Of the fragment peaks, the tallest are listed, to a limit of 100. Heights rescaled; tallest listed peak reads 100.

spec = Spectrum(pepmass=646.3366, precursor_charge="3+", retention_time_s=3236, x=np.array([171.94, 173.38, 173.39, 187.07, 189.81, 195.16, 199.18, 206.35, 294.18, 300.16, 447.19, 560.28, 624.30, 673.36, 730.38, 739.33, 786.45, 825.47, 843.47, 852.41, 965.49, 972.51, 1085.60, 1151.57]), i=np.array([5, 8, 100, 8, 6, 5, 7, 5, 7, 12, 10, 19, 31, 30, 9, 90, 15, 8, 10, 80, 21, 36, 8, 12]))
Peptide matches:
1. AM(ox)DLILLGELIDGSDAFK, 0.99
Modified residues: oxidation on M2; Mass error: +0.8 ppm; Matched intensity: 69%; Protein: 1,2-epoxyphenylacetyl-CoA isomerase (paaG1, A0A0D8FU83); Protein positions: 166-183; Protein's organism: Ferrimicrobium acidiphilum; Order not fixed by the main ion series: A1-L4, G13-A16, F17-K18
Assignments:
187.07: GE internal
294.18: y2
300.16: LGE internal
447.19: b4
560.28: b5
624.30: y6
673.36: b6
739.33: y7
786.45: b7
825.47: b8-H2O
843.47: b8
852.41: y8
972.51: b9
1085.60: b10
1151.57: y11

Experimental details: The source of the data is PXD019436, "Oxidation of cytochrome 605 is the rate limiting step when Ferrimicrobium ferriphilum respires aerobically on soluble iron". The sample originates from Ferrimicrobium acidiphilum DSM 19497. Sample details: run type: fraction series; strain: DSM 19497; material: cells; fraction: basic reverse phase fraction 02. Digestion of the proteins employed trypsin. Mass spectrometer Orbitrap Fusion, fragmentation HCD.